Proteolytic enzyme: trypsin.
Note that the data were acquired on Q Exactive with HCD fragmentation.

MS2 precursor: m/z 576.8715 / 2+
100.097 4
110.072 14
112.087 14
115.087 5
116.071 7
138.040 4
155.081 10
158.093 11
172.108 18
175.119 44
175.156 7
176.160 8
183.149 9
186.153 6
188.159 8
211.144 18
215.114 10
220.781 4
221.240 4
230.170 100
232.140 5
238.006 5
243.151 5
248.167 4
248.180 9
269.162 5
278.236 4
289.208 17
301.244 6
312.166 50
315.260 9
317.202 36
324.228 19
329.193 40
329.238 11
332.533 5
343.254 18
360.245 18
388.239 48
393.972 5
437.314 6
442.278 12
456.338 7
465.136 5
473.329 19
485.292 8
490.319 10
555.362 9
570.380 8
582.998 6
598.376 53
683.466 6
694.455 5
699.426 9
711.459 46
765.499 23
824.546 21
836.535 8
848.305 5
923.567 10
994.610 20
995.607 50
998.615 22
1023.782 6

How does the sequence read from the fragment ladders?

The precursor is at m/z 576.8715, its charge is 2+, and its neutral mass is 1151.728 Da.

Stepping through the y ions from the C-terminus, beginning from water plus a proton (19.018):
y1 175.119: +156.101 = R
y2 232.140: +57.021 = G
y3 329.193: +97.053 = P
y4 442.278: +113.085 = L/I
y5 555.362: +113.084 = L/I
y7 765.499: +210.137 = perhaps L/I + P (order unknown)
y8 836.535: +71.036 = A
Beyond the last y ion, up to the whole peptide (MH+): 316.20 = S with the terminal +229.16

Here is the b series, read from the N-terminus and starting from a proton (1.007):
b1 317.202: +316.195 = S with the terminal +229.16
b2 388.239: +71.037 = A
b3 485.292: +97.053 = P
b4 598.376: +113.084 = L/I
b5 711.459: +113.083 = L/I
b6 824.546: +113.087 = L/I
Subtracting water and the last b ion from MH+: 310.18 = an open gap

The peptide [+229.1629]-SAPLLLPGR is the match, with a theoretical mass of 1151.723 Da. Note that the steps do not separate L from I.

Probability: 99%
Assignments: y1 175.119, y2 232.140, y3 329.193, y4 442.278, y5 555.362, y7 765.499, y8 836.535, b1 317.202, b2 388.239, b3 485.292, b4 598.376, b5 711.459, b6 824.546, y1-NH3 158.093, y2-NH3 215.114, y3-NH3 312.166, a1 289.208, a2 360.245, a4 570.380, a5 683.466, internal PG 155.081, internal PL-CO 183.149, internal PL 211.144, internal PLL 324.228, internal PLLL 437.314, immonium R-NH3 112.087, tag ion 230.170